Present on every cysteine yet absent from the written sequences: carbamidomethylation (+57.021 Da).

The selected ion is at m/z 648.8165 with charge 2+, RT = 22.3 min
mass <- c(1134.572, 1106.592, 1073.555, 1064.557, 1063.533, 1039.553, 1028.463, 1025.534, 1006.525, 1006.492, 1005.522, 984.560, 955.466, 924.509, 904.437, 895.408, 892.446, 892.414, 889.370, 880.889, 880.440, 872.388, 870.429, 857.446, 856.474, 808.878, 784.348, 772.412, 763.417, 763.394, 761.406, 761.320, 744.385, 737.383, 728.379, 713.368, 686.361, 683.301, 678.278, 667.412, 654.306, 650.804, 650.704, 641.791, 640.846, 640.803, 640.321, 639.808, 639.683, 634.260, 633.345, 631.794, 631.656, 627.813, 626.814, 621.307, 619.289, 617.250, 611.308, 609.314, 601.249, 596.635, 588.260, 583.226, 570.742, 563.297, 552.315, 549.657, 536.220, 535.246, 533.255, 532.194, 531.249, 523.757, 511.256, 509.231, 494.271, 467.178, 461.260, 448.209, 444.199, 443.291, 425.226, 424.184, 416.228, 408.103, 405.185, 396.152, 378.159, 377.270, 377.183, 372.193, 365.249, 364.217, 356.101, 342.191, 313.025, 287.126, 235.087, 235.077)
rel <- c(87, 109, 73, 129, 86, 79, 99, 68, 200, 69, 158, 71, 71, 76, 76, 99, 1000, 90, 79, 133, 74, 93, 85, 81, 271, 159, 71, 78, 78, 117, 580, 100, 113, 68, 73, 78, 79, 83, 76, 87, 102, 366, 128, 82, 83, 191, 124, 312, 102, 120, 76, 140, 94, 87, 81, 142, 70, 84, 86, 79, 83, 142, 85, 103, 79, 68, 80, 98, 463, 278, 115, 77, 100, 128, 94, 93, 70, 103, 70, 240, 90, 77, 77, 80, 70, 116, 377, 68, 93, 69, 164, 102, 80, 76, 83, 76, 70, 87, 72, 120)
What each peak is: {"b2": 235.087, "y3": 377.183, "b4": 405.185, "b8++": 425.226, "y4": 448.209, "y9-H2O++": 494.271, "y5": 535.246, "b5": 536.220, "p-H2O++": 639.808, "p-NH3++": 640.321, "b7-H2O": 744.385, "y7": 761.406, "y8": 892.446, "y9": 1005.522, "y9 isotope": 1006.525}
Sequence: N(-17.03)HGIMLLSASDR
Estimated confidence: 0.55
Measured neutral mass: 1295.618 Da

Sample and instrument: Proteolysis was carried out with trypsin. These spectra were measured on timsTOF Pro.